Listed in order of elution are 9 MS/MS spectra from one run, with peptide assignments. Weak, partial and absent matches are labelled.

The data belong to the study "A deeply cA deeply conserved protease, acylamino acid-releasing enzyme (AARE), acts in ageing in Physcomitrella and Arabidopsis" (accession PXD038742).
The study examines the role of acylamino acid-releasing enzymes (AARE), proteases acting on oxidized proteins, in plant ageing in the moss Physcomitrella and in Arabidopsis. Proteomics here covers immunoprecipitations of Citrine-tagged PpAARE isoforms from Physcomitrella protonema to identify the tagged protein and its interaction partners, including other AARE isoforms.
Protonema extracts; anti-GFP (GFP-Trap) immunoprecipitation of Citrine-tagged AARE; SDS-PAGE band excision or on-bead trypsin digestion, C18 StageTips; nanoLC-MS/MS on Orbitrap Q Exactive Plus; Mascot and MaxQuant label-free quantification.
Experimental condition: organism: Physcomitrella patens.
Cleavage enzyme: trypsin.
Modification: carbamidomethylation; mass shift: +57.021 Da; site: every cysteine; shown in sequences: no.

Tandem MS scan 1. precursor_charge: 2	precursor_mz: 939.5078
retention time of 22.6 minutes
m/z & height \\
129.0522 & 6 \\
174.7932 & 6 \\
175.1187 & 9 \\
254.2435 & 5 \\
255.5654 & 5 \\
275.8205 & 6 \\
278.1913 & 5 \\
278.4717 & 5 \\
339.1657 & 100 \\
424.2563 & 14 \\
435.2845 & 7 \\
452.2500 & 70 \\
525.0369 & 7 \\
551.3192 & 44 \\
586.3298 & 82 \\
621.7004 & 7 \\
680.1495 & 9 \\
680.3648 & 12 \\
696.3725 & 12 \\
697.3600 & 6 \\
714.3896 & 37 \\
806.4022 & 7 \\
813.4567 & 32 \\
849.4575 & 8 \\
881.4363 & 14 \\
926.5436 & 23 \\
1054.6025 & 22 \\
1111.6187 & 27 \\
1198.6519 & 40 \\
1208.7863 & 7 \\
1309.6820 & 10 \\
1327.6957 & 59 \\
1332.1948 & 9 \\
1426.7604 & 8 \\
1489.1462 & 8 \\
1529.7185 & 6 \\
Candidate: none found

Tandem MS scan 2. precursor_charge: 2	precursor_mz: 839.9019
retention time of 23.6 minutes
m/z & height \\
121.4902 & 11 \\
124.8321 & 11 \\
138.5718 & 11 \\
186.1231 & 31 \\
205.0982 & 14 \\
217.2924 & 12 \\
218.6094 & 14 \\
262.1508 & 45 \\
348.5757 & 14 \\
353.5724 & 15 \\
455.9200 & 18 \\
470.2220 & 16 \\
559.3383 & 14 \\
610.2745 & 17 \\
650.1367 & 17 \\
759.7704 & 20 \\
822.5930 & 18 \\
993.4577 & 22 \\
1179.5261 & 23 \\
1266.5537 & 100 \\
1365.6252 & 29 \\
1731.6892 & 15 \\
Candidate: GKQVSGEGNTSGTVDSR
Reliability: strong, 90%
Elemental formula: C65H111N23O29 | Theoretical neutral mass: 1677.7918 Da
Peak assignments:
262.15  y2
993.46  y10
1179.53  y12
1266.55  y13
1365.63  y14
186.12  b2

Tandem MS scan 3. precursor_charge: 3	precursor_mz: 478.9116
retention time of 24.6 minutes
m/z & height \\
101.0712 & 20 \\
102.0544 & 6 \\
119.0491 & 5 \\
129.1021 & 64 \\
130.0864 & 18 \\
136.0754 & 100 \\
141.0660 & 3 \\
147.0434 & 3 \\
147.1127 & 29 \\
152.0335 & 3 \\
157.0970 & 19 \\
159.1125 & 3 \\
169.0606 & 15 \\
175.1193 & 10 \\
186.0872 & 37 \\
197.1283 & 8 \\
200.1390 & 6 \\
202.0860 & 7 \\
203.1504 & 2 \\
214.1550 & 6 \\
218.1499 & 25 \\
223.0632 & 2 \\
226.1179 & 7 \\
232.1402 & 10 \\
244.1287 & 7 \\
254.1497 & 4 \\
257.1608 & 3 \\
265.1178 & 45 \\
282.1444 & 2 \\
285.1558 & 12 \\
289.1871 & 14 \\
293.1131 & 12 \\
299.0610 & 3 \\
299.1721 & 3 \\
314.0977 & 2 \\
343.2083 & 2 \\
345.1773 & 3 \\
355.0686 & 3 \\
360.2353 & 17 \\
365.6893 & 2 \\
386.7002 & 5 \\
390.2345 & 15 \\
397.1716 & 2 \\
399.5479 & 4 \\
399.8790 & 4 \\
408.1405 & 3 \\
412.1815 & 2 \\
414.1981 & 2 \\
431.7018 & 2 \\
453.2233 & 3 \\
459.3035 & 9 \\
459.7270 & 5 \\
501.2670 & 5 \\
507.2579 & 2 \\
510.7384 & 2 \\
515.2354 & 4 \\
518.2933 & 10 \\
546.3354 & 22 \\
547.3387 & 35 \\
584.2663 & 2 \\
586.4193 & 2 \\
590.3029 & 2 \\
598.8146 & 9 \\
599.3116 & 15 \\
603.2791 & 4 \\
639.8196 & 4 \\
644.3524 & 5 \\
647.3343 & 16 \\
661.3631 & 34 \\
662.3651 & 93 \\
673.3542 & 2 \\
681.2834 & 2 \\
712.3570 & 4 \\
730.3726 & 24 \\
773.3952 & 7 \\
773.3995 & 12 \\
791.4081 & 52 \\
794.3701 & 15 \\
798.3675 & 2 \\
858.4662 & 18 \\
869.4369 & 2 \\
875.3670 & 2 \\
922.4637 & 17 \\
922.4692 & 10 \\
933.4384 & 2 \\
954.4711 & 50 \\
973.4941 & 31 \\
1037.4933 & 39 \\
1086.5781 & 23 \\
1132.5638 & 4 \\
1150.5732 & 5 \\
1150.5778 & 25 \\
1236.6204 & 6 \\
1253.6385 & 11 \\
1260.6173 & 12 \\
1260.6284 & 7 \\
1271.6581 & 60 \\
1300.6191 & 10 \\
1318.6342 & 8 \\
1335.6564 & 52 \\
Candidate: VGQIDKM(+15.99)EQTAAK
Reliability: very strong, 99%
Elemental formula: C59H103N17O22S | Theoretical neutral mass: 1433.7184 Da
Peak assignments:
147.11  y1
218.15  y2
289.19  y3
390.23  y4
518.29  y5
647.33  y6
794.37  y7
922.46  y8
1037.49  y9
1150.58  y10
639.82  y11^2
1335.66  y12
157.10  b2
285.16  b3
130.09  y1-NH3
200.14  y2-H2O
501.27  y5-NH3
730.37  y7-CH4SO
858.47  y8-CH4SO
453.22  y8-NH3^2
973.49  y9-CH4SO
510.74  y9-NH3^2
1086.58  y10-CH4SO
1132.56  y10-H2O
1260.63  y11-H2O
1271.66  y12-CH4SO
1318.63  y12-NH3
129.10  a2
257.16  a3
226.12  TAA-H2O internal
244.13  TAA internal
299.17  GQI internal
414.20  GQID internal
101.07  imm(Q)
102.05  imm(E)

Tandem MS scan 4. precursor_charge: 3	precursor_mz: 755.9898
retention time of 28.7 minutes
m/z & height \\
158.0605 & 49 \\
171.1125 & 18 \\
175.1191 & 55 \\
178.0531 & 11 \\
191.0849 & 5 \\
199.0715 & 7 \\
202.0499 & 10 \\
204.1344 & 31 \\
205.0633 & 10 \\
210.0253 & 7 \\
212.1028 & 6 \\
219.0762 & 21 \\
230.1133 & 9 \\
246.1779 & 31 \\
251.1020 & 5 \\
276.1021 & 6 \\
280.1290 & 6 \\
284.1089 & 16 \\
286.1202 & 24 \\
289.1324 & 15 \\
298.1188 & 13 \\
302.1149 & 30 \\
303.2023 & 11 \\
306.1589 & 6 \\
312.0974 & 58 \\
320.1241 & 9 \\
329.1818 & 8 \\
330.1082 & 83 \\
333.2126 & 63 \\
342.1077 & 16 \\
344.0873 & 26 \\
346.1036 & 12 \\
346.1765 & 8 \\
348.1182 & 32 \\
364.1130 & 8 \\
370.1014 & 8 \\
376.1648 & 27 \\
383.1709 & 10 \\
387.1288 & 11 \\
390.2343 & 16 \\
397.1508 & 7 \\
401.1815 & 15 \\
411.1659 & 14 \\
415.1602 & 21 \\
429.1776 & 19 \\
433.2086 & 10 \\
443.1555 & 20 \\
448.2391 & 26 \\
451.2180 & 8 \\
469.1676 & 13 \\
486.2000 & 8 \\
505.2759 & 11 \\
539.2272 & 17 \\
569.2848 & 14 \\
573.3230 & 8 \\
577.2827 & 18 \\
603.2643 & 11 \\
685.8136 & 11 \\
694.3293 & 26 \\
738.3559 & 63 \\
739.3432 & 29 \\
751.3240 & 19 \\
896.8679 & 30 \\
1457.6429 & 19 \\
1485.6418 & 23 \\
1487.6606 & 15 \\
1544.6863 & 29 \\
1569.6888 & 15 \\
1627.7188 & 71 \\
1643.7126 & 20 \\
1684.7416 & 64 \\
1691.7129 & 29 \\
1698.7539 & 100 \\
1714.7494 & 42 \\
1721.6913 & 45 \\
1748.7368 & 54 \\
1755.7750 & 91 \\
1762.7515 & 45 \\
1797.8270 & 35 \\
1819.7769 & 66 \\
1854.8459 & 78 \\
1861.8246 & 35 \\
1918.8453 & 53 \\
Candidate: unassigned

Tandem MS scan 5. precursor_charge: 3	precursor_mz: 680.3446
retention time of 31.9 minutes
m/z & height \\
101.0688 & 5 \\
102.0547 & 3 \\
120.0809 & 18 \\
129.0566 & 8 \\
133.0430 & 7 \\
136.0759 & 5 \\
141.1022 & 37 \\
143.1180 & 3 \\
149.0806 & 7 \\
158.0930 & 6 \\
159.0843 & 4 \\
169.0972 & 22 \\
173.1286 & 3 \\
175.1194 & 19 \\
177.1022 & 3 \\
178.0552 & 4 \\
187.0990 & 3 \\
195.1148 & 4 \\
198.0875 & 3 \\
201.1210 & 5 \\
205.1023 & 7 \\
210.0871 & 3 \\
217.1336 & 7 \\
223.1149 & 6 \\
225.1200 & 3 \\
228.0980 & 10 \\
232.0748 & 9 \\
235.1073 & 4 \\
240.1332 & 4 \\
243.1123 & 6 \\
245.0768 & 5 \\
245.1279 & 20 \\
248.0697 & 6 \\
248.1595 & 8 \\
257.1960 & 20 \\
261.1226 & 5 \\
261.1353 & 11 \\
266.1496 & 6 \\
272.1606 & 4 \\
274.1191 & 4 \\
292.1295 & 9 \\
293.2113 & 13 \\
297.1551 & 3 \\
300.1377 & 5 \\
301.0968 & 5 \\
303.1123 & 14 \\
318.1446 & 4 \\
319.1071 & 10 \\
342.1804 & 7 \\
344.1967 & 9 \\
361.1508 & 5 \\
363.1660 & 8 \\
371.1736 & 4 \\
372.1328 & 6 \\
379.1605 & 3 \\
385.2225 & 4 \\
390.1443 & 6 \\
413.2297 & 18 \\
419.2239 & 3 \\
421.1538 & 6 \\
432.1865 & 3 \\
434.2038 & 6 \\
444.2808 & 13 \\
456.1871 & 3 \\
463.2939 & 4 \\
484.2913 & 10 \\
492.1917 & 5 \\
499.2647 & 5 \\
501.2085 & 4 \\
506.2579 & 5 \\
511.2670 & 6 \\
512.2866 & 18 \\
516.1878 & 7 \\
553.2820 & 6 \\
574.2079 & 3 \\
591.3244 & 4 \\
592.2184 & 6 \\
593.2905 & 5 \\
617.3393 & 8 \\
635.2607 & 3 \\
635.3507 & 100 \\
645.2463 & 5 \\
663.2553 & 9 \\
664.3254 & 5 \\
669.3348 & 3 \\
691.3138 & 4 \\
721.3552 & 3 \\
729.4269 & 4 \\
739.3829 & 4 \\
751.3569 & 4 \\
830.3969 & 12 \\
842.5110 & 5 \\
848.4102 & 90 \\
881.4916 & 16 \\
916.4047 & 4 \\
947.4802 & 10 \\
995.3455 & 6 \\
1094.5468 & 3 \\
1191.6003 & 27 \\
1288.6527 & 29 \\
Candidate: unidentified
Part of the spectrum fits: APPFVPSASSNTGK/2 at m/z 680.35, with b2 169.10, b3 266.15, y4 419.22, y5 506.26, b5 512.29, y6 593.29, y7 664.33, y8 751.36, y9 848.41, y10 947.48, y11 1094.55, y12 1191.60, y13 1288.65

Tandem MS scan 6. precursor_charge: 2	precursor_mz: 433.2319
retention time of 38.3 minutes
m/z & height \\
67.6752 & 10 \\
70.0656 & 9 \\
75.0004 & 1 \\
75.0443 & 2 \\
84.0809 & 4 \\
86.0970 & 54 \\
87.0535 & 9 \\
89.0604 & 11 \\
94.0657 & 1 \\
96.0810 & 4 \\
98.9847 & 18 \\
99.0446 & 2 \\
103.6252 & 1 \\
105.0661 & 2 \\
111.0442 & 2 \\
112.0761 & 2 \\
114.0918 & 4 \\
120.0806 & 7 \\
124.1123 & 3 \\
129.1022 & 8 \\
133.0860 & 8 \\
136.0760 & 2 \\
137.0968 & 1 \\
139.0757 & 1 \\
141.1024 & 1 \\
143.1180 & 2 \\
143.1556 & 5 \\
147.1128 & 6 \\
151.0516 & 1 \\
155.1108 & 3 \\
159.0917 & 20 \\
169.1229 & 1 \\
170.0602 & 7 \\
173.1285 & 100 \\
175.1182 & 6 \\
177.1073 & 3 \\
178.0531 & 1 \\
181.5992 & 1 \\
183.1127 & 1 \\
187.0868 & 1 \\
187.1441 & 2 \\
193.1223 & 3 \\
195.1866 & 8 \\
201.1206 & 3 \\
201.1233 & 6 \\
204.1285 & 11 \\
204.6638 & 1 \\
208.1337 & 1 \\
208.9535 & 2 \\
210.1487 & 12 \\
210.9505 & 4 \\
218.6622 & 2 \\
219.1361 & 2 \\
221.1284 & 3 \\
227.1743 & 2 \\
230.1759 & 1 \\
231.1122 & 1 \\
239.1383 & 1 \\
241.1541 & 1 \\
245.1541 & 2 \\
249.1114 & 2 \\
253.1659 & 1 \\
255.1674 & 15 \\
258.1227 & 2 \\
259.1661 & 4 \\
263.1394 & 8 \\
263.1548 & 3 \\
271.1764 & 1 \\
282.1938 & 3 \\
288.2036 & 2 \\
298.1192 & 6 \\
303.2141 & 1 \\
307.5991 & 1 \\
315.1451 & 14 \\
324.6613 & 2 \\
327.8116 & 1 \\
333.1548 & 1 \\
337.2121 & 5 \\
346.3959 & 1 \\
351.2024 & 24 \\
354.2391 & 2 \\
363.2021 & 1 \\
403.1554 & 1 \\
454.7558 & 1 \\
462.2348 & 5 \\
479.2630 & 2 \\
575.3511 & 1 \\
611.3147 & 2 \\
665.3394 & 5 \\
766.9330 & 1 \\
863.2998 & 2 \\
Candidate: SIWQFGK
Reliability: very weak, 35%
Next best: something else, moderate, 65%
Peak assignments:
147.11  y1
351.20  y3
479.26  y4
665.34  y5
201.12  b2
129.10  y1-H2O
462.23  y4-NH3
324.66  y5-NH3^2
183.11  b2-H2O
173.13  a2
315.15  WQ internal
333.15  QFG internal
84.08  imm(K-NH3)
86.10  imm(L/I)
120.08  imm(F)
159.09  imm(W)

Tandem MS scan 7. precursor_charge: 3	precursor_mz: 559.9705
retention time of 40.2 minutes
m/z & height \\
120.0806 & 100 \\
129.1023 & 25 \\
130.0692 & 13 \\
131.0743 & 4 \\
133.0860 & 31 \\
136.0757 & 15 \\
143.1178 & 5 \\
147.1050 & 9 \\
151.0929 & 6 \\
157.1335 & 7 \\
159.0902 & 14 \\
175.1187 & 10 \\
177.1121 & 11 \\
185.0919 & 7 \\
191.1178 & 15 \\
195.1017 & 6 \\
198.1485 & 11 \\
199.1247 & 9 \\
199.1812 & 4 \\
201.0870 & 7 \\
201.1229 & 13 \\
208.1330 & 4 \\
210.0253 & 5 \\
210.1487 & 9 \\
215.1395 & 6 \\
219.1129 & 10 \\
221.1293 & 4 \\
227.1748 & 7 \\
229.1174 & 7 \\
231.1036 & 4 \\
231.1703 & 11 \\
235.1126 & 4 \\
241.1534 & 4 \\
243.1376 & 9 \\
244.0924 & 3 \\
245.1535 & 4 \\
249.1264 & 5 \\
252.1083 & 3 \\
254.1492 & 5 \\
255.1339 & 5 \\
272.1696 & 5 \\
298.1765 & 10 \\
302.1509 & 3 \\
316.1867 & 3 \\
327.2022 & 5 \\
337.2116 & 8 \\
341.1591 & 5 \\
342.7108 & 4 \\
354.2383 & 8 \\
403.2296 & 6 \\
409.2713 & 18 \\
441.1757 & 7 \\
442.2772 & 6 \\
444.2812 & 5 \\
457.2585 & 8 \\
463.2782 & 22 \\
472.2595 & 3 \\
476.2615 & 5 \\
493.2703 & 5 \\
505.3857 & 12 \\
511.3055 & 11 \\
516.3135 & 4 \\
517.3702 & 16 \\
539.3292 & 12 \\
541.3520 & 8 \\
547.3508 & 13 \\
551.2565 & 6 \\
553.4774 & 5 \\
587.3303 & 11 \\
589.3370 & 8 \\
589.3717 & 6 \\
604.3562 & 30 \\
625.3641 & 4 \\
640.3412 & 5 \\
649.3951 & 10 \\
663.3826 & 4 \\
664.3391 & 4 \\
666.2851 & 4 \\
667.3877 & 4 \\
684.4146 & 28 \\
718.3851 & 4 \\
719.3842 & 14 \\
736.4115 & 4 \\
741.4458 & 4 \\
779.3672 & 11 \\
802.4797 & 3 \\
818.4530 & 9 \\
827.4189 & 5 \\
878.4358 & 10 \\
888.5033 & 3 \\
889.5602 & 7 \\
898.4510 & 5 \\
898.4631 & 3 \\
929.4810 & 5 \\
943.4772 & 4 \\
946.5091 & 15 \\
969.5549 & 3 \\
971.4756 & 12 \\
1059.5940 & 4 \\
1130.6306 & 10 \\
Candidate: FATVEAIQVDGPFRK
Reliability: very strong, 98%
Elemental formula: C77H120N20O22 | Theoretical neutral mass: 1676.8886 Da
Peak assignments:
604.36  y5
719.38  y6
818.45  y7
946.51  y8
1059.59  y9
1130.63  y10
219.11  b2
129.10  y1-H2O
587.33  y5-NH3
929.48  y8-NH3
302.15  b3-H2O
191.12  a2
120.08  imm(F)

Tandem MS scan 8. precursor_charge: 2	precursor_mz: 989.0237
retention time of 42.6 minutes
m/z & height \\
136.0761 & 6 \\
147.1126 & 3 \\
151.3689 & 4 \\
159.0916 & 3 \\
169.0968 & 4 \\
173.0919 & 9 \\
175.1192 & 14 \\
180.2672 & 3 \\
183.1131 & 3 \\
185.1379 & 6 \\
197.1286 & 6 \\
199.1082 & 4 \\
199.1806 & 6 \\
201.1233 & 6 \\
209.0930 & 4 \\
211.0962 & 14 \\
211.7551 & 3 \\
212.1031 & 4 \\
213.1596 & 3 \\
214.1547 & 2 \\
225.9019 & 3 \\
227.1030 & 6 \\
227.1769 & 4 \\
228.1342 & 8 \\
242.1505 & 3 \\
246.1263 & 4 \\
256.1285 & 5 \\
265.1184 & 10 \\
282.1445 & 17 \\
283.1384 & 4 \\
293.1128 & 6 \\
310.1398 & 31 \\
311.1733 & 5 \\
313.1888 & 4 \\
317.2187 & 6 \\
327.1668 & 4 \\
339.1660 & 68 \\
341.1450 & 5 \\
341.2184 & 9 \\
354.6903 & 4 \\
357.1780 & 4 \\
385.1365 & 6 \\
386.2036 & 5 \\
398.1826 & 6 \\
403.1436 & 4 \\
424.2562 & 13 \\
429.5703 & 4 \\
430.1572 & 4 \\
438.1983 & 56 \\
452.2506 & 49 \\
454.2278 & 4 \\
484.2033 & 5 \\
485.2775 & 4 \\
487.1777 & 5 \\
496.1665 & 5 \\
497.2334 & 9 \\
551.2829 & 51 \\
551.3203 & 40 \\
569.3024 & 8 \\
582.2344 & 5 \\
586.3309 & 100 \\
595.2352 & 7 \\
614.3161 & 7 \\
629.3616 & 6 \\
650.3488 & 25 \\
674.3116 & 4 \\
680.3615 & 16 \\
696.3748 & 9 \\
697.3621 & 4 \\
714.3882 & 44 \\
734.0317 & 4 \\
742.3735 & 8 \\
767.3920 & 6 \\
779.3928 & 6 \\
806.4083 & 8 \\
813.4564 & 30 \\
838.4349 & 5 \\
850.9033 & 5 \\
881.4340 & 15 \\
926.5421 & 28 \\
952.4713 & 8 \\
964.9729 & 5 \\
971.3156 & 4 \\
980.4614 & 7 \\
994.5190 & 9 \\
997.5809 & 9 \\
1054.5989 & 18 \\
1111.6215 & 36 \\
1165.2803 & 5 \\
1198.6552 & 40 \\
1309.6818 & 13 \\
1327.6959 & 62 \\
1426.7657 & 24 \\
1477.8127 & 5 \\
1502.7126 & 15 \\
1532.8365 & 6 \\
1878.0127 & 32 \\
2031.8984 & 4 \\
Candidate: no peptide assigned

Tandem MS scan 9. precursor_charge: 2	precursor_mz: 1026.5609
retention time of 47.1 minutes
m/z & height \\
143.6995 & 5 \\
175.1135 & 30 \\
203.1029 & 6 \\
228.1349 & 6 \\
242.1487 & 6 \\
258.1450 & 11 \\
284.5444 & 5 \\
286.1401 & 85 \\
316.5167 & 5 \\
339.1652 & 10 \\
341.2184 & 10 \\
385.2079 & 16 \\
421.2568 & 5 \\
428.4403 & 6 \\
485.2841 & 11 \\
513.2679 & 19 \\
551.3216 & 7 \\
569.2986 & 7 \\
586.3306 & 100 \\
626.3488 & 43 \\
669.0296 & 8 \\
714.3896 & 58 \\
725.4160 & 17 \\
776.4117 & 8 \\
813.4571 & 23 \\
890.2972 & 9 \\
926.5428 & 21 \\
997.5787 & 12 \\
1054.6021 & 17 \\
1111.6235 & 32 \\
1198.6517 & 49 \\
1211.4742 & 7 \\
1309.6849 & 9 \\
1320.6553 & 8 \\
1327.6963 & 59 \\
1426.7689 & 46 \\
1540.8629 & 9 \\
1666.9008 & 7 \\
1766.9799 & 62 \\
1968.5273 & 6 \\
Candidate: none found